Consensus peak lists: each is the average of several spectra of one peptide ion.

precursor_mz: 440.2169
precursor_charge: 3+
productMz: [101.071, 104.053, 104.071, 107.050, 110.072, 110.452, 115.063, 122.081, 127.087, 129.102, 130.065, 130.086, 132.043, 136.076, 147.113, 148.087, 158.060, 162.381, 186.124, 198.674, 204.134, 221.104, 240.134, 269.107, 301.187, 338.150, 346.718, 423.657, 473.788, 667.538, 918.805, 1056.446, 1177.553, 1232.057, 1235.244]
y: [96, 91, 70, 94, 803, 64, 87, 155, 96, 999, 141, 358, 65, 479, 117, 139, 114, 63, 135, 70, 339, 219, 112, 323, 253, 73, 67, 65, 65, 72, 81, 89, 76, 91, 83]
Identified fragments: 147.113 (y1), 204.134 (y2), 301.187 (y3), 269.107 (b2), 129.102 (y1-H2O), 130.086 (y1-NH3), 186.124 (y2-H2O), 101.071 (imm Q), 104.053 (imm M), 110.072 (imm H), 136.076 (imm Y)
Top hit: MHW[Oxidation]YQQKPGK
P(correct): 0.85
Close rivals: n/a
Modifications: oxidation on W3 | Theoretical neutral mass: 1317.6288 Da | Bond coverage: 4 of 9

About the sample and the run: The fragmentation method was HCD.